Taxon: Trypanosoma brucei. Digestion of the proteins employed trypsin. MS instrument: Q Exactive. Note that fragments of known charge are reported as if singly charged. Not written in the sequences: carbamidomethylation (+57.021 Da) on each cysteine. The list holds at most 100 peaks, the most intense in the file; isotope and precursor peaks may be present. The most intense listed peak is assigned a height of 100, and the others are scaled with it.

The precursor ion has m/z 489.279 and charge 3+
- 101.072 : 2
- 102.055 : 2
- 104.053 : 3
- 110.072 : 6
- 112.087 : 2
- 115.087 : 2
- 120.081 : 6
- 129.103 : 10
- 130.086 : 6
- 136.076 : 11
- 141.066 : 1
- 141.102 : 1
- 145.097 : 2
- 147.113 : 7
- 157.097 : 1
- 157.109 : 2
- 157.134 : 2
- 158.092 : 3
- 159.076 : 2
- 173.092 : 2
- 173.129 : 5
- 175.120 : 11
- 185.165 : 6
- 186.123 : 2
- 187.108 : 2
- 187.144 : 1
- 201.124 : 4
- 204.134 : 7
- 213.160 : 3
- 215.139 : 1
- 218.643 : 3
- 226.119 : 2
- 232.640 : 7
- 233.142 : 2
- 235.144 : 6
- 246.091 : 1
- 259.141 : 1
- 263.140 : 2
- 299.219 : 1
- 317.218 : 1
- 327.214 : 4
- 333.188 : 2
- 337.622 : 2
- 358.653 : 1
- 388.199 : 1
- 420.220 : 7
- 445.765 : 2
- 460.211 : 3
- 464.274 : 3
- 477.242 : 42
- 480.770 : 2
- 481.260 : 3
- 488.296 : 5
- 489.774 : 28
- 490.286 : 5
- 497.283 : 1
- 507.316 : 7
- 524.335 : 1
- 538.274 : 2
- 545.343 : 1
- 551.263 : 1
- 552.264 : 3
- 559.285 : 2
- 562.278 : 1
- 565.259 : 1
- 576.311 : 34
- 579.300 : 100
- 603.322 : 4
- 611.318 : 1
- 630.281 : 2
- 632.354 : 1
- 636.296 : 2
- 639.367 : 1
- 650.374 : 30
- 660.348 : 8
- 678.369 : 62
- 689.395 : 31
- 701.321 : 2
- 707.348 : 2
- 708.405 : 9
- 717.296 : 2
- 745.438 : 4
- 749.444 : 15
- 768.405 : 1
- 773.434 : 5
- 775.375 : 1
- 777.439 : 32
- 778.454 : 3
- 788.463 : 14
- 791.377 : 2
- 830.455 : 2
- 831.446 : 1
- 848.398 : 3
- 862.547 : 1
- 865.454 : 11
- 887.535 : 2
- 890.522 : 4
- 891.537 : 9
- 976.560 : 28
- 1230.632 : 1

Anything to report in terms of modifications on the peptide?
No.

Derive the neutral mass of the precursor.
A neutral mass of 1464.815 Da follows from (m/z − 1.00728) × 3.

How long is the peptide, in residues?
Residue count: 14.

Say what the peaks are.
110.072 (imm H) | 112.087 (imm R-NH3) | 129.103 (VG-CO internal) | 157.097 (VG internal) | 157.109 (y1-H2O) | 158.092 (y1-NH3) | 175.120 (y1) | 185.165 (VL-CO internal) | 213.160 (VL internal) | 232.640 (b4^2) | 233.142 (b4^2 iso1) | 259.141 (y2-NH3) | 299.219 (a3) | 327.214 (b3) | 420.220 (y4) | 445.765 (b8^2) | 460.211 (y5-NH3) | 464.274 (b4) | 477.242 (y5) | 559.285 (y6-NH3) | 562.278 (b5-NH3) | 576.311 (y6) | 579.300 (b5) | 650.374 (a6) | 678.369 (b6) | 689.395 (y7) | 749.444 (a7) | 777.439 (b7) | 788.463 (y8) | 887.535 (y9) | 890.522 (b8)

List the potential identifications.
RAVHDVVLVGGSTR - 0.99